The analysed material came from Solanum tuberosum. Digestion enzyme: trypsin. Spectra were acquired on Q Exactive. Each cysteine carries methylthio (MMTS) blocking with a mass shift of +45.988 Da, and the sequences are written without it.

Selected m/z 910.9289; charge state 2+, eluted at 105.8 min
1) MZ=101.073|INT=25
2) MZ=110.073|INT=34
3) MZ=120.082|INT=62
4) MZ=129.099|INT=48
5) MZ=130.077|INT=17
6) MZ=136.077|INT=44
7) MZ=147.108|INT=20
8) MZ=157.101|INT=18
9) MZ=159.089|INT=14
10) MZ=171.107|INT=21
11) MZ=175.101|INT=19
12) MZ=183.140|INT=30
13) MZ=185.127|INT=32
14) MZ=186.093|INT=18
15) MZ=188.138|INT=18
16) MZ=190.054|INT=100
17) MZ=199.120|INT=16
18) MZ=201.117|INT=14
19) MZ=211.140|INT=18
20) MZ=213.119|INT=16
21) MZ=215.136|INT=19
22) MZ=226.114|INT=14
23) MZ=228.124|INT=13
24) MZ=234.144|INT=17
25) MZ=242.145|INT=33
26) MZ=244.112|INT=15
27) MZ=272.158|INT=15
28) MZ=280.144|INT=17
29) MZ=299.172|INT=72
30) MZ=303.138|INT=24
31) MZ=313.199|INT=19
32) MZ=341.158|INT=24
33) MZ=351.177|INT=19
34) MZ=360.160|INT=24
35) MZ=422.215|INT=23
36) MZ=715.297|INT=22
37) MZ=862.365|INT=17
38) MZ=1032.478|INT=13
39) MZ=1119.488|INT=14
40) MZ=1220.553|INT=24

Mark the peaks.
234.144 = y2 +SK, 715.297 = y7, 862.365 = y8 +F, 1032.478 = y10 +GL, 1119.488 = y11 +S, 1220.553 = y12 +T, 190.054 = b1 +(+42.01)-M(+15.99), 303.138 = b2 +I, 360.160 = b3 +G, 299.172 = int(IGQ), 110.073 = imm. H, 120.082 = imm. F

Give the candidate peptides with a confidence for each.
{"(+42.01)-M(+15.99)IGQITSGLFGGHDDSK": "confident, 99%"}

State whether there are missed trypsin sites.
No, none.

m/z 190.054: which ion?
The ion b1 accounts for m/z 190.054: the first residue (M), charge 1+.

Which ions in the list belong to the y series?
y2, y7, y8, y10, y11 and y12.

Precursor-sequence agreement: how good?
Since the calculated m/z is 910.9278, the error works out to +1.2 ppm.